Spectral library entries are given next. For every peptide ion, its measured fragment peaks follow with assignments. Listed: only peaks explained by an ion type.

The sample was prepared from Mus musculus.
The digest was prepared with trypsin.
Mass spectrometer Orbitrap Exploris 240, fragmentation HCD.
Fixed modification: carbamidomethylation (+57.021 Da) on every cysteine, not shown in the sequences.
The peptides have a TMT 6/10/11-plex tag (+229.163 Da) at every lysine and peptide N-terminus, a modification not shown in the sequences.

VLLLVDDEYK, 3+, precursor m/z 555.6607
[136.074, 33] [immonium Y] [185.162, 4] [int(LV-CO)] [203.063, 7] [int(DD-CO)] [213.157, 3] [int(LV)] [215.099, 4] [int(VD)]
[217.078, 4] [int(DE-CO)] [230.166, 30] [tag ion] [231.057, 9] [int(DD)] [245.073, 6] [int(DE)] [270.169, 2] [y2²⁺]
[301.238, 10] [a1] [328.181, 2] [int(LVD)] [329.233, 31] [b1] [330.124, 3] [int(VDD)] [342.087, 2] [int(DDE-H2O)]
[360.098, 2] [int(DDE)] [376.270, 76] [y1] [414.321, 5] [a2] [442.316, 72] [b2] [527.404, 12] [a3]
[539.330, 79] [y2] [640.483, 9] [a4] [650.360, 13] [y3-H2O] [668.373, 23] [y3] [668.480, 100] [b4]
[767.546, 9] [b5] [783.395, 14] [y4] [880.405, 4] [y5-H2O] [882.571, 7] [b6] [898.420, 23] [y5]
[997.598, 7] [b7] [1126.631, 2] [b8]
Assignment confidence: near certain, 99%

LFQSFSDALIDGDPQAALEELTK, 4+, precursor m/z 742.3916
[120.079, 100] [immonium F] [230.167, 40] [tag ion] [297.151, 29] [int(PQA)] [343.249, 16] [b1] [376.270, 41] [y1]
[477.316, 70] [y2] [490.313, 18] [b2] [590.397, 28] [y3] [618.371, 31] [b3] [664.871, 16] [y10²⁺]
[687.393, 31] [b4-H2O] [705.399, 66] [b4] [719.437, 30] [y4] [848.477, 32] [y5] [852.466, 20] [b5]
[961.562, 22] [y6] [1032.601, 21] [y7] [1054.519, 69] [b7] [1125.559, 60] [b8]
Assignment confidence: near certain, 99%

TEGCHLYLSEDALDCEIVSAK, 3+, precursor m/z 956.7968
[110.070, 44] [immonium H] [133.041, 4] [immonium C(cam)] [136.074, 6] [immonium Y] [230.167, 22] [tag ion] [249.156, 4] [int(LY-CO)]
[276.061, 4] [int(DC)] [277.150, 5] [int(LY)] [290.076, 6] [int(CE)] [314.094, 5] [int(SED-H2O)] [331.214, 3] [b1]
[332.104, 7] [int(SED)] [376.270, 30] [y1] [403.140, 4] [int(SEDA)] [403.157, 3] [int(CEI)] [405.101, 7] [int(DCE)]
[407.683, 100] [b5²⁺] [445.186, 3] [int(LSED)] [447.306, 26] [y2] [460.254, 6] [b2] [464.224, 72] [b6²⁺]
[517.274, 6] [b3] [518.185, 4] [int(LDCE)] [534.336, 75] [y3] [545.755, 59] [b7²⁺] [602.296, 24] [b8²⁺]
[633.403, 65] [y4] [636.806, 10] [b9-H2O²⁺] [645.811, 8] [b9²⁺] [649.308, 13] [a4] [677.301, 59] [b4]
[701.325, 6] [b10-H2O²⁺] [710.331, 5] [b10²⁺] [746.485, 27] [y5] [758.839, 4] [b11-H2O²⁺] [767.843, 40] [b11²⁺]
[786.363, 17] [a5] [803.361, 15] [b12²⁺] [814.358, 62] [b5] [875.524, 10] [y6] [899.446, 9] [a6]
[917.416, 7] [b14²⁺] [927.440, 34] [b6] [1035.554, 16] [y7] [1090.501, 20] [b7] [1150.578, 18] [y8]
[1203.584, 11] [b8] [1263.659, 6] [y9] [1334.697, 4] [y10] [1534.680, 4] [b11] [1665.789, 3] [y13]
Assignment confidence: near certain, 99%

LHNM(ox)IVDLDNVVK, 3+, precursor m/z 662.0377
[110.070, 2] [immonium H] [201.120, 6] [int(DL-CO)] [229.115, 3] [int(DL)] [230.073, 3] [int(DN)] [230.166, 15] [tag ion]
[240.656, 6] [b2²⁺] [262.081, 4] [int(NM(ox))] [297.677, 73] [b3²⁺] [315.254, 3] [a1] [343.249, 7] [b1]
[362.189, 2] [b4-H2O²⁺] [371.194, 100] [b4²⁺] [376.270, 37] [y1] [427.735, 19] [b5²⁺] [452.311, 3] [a2]
[475.337, 61] [y2] [477.268, 6] [b6²⁺] [480.306, 24] [b2] [534.781, 25] [b7²⁺] [566.352, 2] [a3]
[574.404, 15] [y3] [594.347, 18] [b3] [648.834, 4] [b9²⁺] [671.419, 3] [y4-NH3] [677.382, 9] [b4-CH4SO]
[688.444, 18] [y4] [741.379, 11] [b4] [786.442, 3] [y5-NH3] [790.463, 6] [b5-CH4SO] [803.469, 14] [y5]
[826.466, 3] [a5] [854.461, 6] [b5] [889.530, 4] [b6-CH4SO] [916.550, 4] [y6] [953.527, 3] [b6]
[1004.555, 7] [b7-CH4SO] [1014.549, 3] [y7-NH3] [1031.575, 9] [y7] [1068.554, 4] [b7] [1130.642, 4] [y8]
Assignment confidence: near certain, 99%